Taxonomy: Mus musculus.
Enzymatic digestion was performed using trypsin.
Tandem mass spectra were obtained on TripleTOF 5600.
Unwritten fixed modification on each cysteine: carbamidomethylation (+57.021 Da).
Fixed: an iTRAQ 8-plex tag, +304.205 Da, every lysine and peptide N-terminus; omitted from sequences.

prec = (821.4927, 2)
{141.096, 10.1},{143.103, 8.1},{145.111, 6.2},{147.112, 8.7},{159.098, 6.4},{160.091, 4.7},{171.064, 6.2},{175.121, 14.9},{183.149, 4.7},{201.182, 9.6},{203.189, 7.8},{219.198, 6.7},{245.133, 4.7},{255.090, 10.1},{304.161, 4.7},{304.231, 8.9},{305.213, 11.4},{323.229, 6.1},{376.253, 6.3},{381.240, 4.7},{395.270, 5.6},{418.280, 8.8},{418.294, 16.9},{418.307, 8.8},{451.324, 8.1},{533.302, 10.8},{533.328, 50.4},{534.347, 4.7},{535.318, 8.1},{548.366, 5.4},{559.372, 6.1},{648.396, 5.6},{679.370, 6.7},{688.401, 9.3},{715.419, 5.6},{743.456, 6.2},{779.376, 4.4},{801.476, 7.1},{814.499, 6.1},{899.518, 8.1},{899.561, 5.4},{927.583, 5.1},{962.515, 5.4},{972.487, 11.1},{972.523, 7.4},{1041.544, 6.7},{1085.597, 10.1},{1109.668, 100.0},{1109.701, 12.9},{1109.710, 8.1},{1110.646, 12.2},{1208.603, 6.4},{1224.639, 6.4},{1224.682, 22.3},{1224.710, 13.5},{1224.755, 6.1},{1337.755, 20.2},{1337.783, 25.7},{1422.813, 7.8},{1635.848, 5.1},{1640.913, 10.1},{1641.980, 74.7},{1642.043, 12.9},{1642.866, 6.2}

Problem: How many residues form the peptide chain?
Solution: The peptide is 12 residues long.

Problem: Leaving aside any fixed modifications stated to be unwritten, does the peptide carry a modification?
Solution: Nope.

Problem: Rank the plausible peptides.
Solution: IDPLALVQAIER
Estimated confidence: near certain, 99%
Other candidates: -

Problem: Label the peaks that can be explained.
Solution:
175.121: y1
304.161: y2
305.213: cleaved tag
418.294: b1
533.328: b2
715.419: y6
743.456: b4
814.499: b5
899.518: y8
927.583: b6
1109.668: y10
1224.682: y11
1641.980: p

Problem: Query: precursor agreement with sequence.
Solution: Calc. m/z 821.4957, error -3.6 ppm.

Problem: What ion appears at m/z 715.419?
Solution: mz=715.419; ion=y6; description=the last 6 residues (VQAIER), charge 1+

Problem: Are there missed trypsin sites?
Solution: None present.